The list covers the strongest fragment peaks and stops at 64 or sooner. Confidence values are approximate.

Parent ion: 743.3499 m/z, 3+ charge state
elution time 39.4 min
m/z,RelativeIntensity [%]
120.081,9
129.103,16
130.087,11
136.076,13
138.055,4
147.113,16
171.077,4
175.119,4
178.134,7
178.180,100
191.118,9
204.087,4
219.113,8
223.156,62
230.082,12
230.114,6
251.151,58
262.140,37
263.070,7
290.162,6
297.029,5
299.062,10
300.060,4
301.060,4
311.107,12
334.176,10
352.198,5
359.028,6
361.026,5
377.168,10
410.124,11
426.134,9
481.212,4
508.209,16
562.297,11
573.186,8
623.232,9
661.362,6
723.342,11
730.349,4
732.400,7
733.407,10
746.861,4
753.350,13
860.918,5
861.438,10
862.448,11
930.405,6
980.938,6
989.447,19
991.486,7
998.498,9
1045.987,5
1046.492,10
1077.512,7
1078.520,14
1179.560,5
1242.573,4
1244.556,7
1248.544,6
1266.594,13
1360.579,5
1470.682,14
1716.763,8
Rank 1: HLTQQDTRPAEQSLDMDDK [very high, 99%]
PTMs: none | Chemical formula: C90H146N28O36S | Error: +4.6 ppm | Explained intensity: 43% | Source protein: Band 4.1-like protein 1 (Epb41l1, Q9Z2H5)
Peak identities:
* 223.156 = a2
* 251.151 = b2
* 262.140 = y2
* 989.447 = y17++
* 508.209 = y4
* 129.103 = y1-H2O
* 147.113 = y1
* 753.350 = y13++
* 723.342 = b6
* 130.087 = y1-NH3
* 377.168 = y3
* 1046.492 = y18++ isotope
* 623.232 = y5
* 1248.544 = y11
* 930.405 = y16-NH3++
* 980.938 = y17-NH3++
* 352.198 = b3
* 860.918 = b15++
* 1045.987 = y18++
* 746.861 = b13++
Further peaks fit a co-eluting peptide: FASTSEEAVSAQTR (2+, m/z 742.36): y1 175.119, b2 219.113, y5 562.297, y6 661.362, y7 732.400, y8 861.438, y10 1077.512

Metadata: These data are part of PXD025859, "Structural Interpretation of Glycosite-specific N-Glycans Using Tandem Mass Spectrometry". The sample: organism: Mus musculus; material: brain; treatment: fucosidase. The peptides come from proteins digested with trypsin. The fragmentation method was HCD, and the measurements were made on Orbitrap Fusion Lumos.